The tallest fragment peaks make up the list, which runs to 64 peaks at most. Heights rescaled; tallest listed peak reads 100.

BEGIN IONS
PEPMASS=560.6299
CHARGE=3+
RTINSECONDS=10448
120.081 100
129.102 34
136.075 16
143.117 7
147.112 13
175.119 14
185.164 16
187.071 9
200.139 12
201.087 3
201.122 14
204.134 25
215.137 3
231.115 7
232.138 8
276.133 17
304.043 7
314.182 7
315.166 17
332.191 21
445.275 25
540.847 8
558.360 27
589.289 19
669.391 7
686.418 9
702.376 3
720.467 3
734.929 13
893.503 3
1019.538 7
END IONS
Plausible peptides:
- QFGQSIGEFQLIQGK (very strong, 99%)
PTMs: none; Calculated mass: 1678.8679 Da; Precursor error: +0.0 ppm; Bonds covered: 7 of 14; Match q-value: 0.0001; Observed mass: 1678.868 Da; Order not fixed by the main ion series: Q1-F2, G3-F9
Annotated peaks:
147.112 → y1
204.134 → y2
332.191 → y3
445.275 → y4
558.360 → y5
686.418 → y6
276.133 → b2
129.102 → y1-H2O
314.182 → y3-H2O
315.166 → y3-NH3
669.391 → y6-NH3
187.071 → int. GE
201.122 → int. SI
120.081 → Imm-F

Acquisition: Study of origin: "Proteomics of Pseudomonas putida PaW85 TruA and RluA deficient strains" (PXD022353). The sample was taken from Pseudomonas putida KT2440. Sample details: strain: PaW85 (KT2440 isogenic); material: whole cells; genotype: rluA deletion; medium: M9 glucose + casamino acids; time: mid-log phase. Protein digestion was performed with trypsin. Recorded on LTQ Orbitrap XL.